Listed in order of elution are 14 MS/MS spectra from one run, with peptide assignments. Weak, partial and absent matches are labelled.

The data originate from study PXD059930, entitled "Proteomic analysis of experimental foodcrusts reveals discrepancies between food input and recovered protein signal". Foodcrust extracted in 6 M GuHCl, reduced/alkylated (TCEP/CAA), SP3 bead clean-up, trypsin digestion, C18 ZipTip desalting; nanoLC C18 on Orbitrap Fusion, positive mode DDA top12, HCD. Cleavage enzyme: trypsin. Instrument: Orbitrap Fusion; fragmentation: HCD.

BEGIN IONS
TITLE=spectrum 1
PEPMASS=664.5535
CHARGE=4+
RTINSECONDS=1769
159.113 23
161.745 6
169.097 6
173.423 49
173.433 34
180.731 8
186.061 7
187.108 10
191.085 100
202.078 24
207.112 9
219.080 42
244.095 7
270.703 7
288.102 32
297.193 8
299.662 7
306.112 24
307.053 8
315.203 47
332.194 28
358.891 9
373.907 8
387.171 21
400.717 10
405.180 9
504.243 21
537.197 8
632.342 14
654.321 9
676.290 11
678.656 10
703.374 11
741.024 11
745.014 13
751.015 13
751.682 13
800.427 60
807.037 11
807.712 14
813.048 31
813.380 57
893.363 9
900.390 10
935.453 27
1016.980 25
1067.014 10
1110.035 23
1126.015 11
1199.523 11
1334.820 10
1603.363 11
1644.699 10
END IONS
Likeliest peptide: not identified

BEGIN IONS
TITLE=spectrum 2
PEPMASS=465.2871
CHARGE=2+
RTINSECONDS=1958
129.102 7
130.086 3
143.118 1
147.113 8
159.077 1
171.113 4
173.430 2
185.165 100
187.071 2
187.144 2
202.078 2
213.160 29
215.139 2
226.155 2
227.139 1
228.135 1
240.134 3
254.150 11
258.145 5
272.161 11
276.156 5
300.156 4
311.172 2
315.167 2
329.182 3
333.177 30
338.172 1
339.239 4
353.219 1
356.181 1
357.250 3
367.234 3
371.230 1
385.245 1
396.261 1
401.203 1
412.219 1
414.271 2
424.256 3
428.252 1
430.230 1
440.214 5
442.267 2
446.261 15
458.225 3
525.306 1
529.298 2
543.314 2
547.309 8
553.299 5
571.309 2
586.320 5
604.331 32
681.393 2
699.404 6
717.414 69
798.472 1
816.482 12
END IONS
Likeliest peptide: IVLGTLGEK (99%)
Calculated monoisotopic mass: 928.5593 Da | Explained intensity: 88% | Bond coverage: 8 of 8
Ions assigned: 147.113 is y1, 276.156 is y2, 333.177 is y3, 446.261 is y4, 547.309 is y5, 604.331 is y6, 717.414 is y7, 816.482 is y8, 213.160 is b2, 129.102 is y1-H2O, 130.086 is y1-NH3, 258.145 is y2-H2O, 315.167 is y3-H2O, 428.252 is y4-H2O, 529.298 is y5-H2O, 586.320 is y6-H2O, 699.404 is y7-H2O, 798.472 is y8-H2O, 185.165 is a2, 143.118 is internal-LG-CO, 159.077 is internal-GT, 171.113 is internal-LG, 187.071 is internal-GE, 187.144 is internal-TL-CO, 215.139 is internal-TL, 254.150 is internal-LGT-H2O, 272.161 is internal-LGT, 300.156 is internal-LGE, 329.182 is internal-GTLG, 371.230 is internal-VLGT, 385.245 is internal-LGTL, 401.203 is internal-TLGE

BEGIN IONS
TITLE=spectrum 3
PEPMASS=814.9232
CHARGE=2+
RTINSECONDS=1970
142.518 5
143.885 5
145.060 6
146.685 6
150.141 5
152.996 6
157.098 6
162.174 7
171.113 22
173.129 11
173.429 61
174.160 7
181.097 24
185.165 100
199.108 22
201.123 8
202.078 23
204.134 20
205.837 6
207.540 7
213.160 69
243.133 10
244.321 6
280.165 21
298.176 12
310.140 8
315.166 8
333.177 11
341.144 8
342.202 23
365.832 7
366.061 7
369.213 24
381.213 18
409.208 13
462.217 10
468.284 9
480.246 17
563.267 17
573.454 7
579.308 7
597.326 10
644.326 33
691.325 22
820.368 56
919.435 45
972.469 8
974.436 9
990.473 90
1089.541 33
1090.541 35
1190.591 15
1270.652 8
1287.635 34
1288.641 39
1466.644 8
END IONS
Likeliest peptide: VLEPTVAVEQTEEGK (99%)
Calculated monoisotopic mass: 1627.8305 Da | Explained intensity: 75% | Bond coverage: 12 of 14 | Protein's organism: Salmo salar
Ions assigned: 204.134 is y2, 333.177 is y3, 462.217 is y4, 563.267 is y5, 691.325 is y6, 820.368 is y7, 919.435 is y8, 990.473 is y9, 1089.541 is y10, 1190.591 is y11, 1287.635 is y12, 644.326 is y12²⁺, 213.160 is b2, 342.202 is b3, 315.166 is y3-H2O, 972.469 is y9-H2O, 185.165 is a2, 171.113 is internal-VA, 173.129 is internal-TV-CO, 181.097 is internal-PT-H2O, 199.108 is internal-PT, 201.123 is internal-TV, 243.133 is internal-LE, 280.165 is internal-PTV-H2O, 298.176 is internal-PTV, 369.213 is internal-PTVA, 468.284 is internal-PTVAV, 597.326 is internal-PTVAVE, 1090.541 is y10 13C, 1288.641 is y12 13C

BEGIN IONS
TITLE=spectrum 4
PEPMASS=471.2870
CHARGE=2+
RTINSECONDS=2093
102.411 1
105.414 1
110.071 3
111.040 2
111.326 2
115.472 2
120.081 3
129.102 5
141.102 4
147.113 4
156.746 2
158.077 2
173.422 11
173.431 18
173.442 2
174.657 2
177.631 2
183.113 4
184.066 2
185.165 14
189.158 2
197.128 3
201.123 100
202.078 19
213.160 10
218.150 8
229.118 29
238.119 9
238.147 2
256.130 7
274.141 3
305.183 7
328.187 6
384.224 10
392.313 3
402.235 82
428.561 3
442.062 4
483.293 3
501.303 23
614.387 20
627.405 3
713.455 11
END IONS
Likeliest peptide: no reliable match

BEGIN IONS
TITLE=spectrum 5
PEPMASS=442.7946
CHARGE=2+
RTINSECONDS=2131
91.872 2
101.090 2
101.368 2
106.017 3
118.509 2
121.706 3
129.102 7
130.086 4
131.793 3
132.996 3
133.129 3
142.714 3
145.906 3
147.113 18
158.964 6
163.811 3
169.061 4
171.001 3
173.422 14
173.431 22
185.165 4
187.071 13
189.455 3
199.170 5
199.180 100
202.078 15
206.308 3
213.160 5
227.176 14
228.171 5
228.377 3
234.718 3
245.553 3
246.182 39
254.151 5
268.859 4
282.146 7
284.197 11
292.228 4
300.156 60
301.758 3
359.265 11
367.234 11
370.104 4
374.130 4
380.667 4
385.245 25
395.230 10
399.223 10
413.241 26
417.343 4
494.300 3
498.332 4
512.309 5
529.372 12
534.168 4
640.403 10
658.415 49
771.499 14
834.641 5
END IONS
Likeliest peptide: LIEGIIVK (99%)
Calculated monoisotopic mass: 883.5743 Da | Explained intensity: 70% | Bond coverage: 7 of 7 | Protein's organism: Salmo salar
Ions assigned: 147.113 is y1, 246.182 is y2, 359.265 is y3, 529.372 is y5, 658.415 is y6, 771.499 is y7, 227.176 is b2, 413.241 is b4, 129.102 is y1-H2O, 130.086 is y1-NH3, 228.171 is y2-H2O, 640.403 is y6-H2O, 395.230 is b4-H2O, 199.180 is a2, 385.245 is a4, 169.061 is internal-EG-H2O, 185.165 is internal-IV-CO, 187.071 is internal-EG, 213.160 is internal-IV, 282.146 is internal-IEG-H2O, 284.197 is internal-GII, 300.156 is internal-IEG

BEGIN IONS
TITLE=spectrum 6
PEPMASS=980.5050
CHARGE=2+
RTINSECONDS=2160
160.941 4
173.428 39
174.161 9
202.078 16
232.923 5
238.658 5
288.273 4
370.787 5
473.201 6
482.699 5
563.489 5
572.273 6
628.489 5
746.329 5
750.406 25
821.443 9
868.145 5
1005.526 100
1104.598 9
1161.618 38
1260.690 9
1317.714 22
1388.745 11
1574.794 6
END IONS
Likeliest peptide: VSAENAAGVGVPSAPTEYIK (90%)
Calculated monoisotopic mass: 1958.9949 Da | Explained intensity: 65% | Bond coverage: 8 of 19
Ions assigned: 750.406 is y6, 821.443 is y7, 1005.526 is y9, 1104.598 is y10, 1161.618 is y11, 1260.690 is y12, 1317.714 is y13, 1388.745 is y14, 572.273 is b6

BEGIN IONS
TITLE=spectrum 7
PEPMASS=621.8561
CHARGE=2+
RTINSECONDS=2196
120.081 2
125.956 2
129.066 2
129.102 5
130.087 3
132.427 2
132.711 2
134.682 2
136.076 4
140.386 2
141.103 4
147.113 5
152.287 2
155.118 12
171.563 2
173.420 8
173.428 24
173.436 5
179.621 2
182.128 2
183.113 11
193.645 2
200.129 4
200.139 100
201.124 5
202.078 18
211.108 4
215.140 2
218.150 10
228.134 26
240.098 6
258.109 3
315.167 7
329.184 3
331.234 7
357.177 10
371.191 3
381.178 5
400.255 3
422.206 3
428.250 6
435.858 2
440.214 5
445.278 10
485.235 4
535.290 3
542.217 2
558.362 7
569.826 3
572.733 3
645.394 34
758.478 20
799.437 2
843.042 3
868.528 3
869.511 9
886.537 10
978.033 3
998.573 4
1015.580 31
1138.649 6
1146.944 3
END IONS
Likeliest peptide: NIEQISLNIAK (99%)
Calculated monoisotopic mass: 1241.6980 Da | Explained intensity: 67% | Bond coverage: 9 of 10 | Protein's organism: Salmo salar
Ions assigned: 147.113 is y1, 218.150 is y2, 331.234 is y3, 445.278 is y4, 558.362 is y5, 645.394 is y6, 758.478 is y7, 886.537 is y8, 1015.580 is y9, 228.134 is b2, 357.177 is b3, 485.235 is b4, 129.102 is y1-H2O, 130.087 is y1-NH3, 201.124 is y2-NH3, 428.250 is y4-NH3, 868.528 is y8-H2O, 869.511 is y8-NH3, 211.108 is b2-NH3, 200.139 is a2, 329.184 is a3, 240.098 is internal-EQ-H2O, 258.109 is internal-EQ, 315.167 is internal-SLN, 371.191 is internal-IEQ

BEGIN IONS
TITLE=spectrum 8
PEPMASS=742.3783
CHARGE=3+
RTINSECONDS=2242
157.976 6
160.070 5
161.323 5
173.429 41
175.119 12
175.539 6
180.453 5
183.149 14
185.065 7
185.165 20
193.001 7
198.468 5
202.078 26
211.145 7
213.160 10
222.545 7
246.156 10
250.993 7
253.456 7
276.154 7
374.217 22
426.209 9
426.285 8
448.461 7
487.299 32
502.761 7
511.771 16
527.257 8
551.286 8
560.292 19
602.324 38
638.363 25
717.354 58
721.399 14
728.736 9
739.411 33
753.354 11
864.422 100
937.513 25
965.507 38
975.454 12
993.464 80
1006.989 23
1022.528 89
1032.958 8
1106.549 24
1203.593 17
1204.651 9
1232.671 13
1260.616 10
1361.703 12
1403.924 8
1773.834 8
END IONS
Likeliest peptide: VIGRPDTPEGPLEFDDIQAR (99%)
Calculated monoisotopic mass: 2224.1124 Da | Explained intensity: 79% | Bond coverage: 15 of 19 | Protein's organism: Salmo salar
Ions assigned: 175.119 is y1, 246.156 is y2, 374.217 is y3, 487.299 is y4, 602.324 is y5, 717.354 is y6, 864.422 is y7, 993.464 is y8, 1106.549 is y9, 1203.593 is y10, 1260.616 is y11, 1006.989 is y18²⁺, 213.160 is b2, 426.285 is b4, 638.363 is b6, 739.411 is b7, 965.507 is b9, 1022.528 is b10, 511.771 is b10²⁺, 560.292 is b11²⁺, 1232.671 is b12, 1361.703 is b13, 975.454 is y8-H2O, 721.399 is b7-H2O, 502.761 is b10-H2O²⁺, 551.286 is b11-H2O²⁺, 185.165 is a2, 937.513 is a9, 183.149 is internal-PL-CO, 211.145 is internal-PL, 426.209 is internal-GRPD

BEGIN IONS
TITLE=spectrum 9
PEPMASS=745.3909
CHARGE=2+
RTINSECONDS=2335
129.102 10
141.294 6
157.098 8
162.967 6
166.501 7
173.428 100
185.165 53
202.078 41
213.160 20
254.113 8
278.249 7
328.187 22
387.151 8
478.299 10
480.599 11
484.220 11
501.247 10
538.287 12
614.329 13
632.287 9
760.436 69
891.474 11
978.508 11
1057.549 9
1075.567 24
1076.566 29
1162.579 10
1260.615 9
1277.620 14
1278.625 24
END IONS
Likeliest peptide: VLDSPSMPANFAIK (99%)
Calculated monoisotopic mass: 1488.7647 Da | Explained intensity: 58% | Bond coverage: 7 of 13
Ions assigned: 478.299 is y4, 760.436 is y7, 891.474 is y8, 978.508 is y9, 1075.567 is y10, 538.287 is y10²⁺, 1277.620 is y12, 213.160 is b2, 328.187 is b3, 129.102 is y1-H2O, 1057.549 is y10-H2O, 185.165 is a2, 387.151 is internal-DSPS, 484.220 is internal-PSMPA, 501.247 is internal-PANFA, 614.329 is internal-PANFAI, 1076.566 is y10 13C

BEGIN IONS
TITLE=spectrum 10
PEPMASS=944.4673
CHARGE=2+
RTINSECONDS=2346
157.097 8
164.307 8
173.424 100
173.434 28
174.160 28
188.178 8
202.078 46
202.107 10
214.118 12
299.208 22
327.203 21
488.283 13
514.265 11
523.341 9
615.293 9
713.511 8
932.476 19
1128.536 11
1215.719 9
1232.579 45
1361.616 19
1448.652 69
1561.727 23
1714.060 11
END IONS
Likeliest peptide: GVGIISEGNETVEDIAER (90%)
Calculated monoisotopic mass: 1886.9222 Da | Explained intensity: 46% | Bond coverage: 8 of 17
Ions assigned: 488.283 is y4, 932.476 is y8, 1232.579 is y11, 1361.616 is y12, 1448.652 is y13, 1561.727 is y14, 157.097 is b2, 214.118 is b3, 327.203 is b4, 299.208 is a4

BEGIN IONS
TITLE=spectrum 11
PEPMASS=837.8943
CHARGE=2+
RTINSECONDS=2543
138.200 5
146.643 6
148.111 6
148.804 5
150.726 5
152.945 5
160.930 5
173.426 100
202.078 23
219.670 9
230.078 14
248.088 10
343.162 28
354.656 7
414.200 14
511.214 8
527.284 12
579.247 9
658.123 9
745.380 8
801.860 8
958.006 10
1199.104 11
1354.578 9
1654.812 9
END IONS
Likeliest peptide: none found

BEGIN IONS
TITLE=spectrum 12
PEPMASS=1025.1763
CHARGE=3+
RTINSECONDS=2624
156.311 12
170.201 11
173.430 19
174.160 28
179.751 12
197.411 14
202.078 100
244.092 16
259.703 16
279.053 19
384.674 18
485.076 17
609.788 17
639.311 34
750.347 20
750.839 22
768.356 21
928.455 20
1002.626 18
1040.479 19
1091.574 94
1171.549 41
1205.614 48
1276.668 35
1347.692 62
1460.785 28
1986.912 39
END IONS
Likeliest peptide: EAEPGKMQGSLEDQIIAANPLLESYGNAK (90%)
Calculated monoisotopic mass: 3072.5074 Da | Explained intensity: 50% | Bond coverage: 8 of 28
Ions assigned: 639.311 is y6, 768.356 is y7, 384.674 is y7²⁺, 1091.574 is y10, 1205.614 is y11, 1276.668 is y12, 1347.692 is y13, 1460.785 is y14, 750.839 is b14²⁺, 750.347 is y7-H2O, 244.092 is internal-DQ

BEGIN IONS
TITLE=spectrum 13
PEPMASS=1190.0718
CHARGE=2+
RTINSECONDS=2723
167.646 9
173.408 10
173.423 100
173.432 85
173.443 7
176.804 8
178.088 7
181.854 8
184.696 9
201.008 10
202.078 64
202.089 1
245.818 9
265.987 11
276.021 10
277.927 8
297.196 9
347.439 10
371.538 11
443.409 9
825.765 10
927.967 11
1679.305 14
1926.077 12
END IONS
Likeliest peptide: unknown

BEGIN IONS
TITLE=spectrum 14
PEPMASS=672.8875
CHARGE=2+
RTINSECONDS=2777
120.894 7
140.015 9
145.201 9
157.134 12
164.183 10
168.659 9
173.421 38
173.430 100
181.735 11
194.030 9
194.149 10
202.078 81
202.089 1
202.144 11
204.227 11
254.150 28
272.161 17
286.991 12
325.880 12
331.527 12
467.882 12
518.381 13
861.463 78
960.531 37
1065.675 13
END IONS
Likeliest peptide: LASLVGMVQALSR (90%)
Calculated monoisotopic mass: 1343.7595 Da | Explained intensity: 31% | Bond coverage: 3 of 12
Ions assigned: 861.463 is y8, 960.531 is y9, 272.161 is b3, 254.150 is b3-H2O, 157.134 is a2